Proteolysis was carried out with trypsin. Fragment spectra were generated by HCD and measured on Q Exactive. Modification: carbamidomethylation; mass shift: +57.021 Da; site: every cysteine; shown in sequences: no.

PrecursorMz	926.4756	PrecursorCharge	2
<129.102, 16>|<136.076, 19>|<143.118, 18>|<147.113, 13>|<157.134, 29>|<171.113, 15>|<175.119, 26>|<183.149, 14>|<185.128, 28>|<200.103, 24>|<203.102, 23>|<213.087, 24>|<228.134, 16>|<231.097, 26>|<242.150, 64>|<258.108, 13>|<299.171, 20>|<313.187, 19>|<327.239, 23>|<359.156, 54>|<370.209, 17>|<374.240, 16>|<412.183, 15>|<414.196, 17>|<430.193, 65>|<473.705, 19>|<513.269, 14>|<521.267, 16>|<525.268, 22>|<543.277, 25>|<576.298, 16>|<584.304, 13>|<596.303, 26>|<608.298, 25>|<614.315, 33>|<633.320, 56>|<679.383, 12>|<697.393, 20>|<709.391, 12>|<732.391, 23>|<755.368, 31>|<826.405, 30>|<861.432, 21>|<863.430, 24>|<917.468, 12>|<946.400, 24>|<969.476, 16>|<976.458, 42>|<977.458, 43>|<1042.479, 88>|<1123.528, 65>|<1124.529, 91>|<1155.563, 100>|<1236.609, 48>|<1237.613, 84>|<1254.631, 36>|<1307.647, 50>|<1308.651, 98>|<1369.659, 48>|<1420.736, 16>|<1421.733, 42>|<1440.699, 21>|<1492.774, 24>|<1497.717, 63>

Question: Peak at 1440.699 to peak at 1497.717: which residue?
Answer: The gap equals 57.018 and corresponds to glycine (G), which has a residue mass of 57.021.

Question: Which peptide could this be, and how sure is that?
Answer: AIGLGADVIDTAFSGTTSR (confidence 0.99)

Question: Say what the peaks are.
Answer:
- 1155.563: y11
- 1042.479: y10
- 1237.613: y12-NH3
- 242.150: b3
- 1497.717: y15
- 1369.659: y13
- 1254.631: y12
- 755.368: y7
- 826.405: y8
- 157.134: a2
- 185.128: b2
- 175.119: y1
- 608.298: y6
- 1440.699: y14
- 299.171: GLGA internal
- 697.393: b8
- 521.267: y5
- 228.134: GLG internal
- 679.383: b8-H2O
- 917.468: precursor-H2O++

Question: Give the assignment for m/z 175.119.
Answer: m/z 175.119 represents y1, namely the last residue (R), charge 1+.

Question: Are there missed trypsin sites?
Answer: No missed cleavages.

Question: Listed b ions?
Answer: b2, b3 and b8.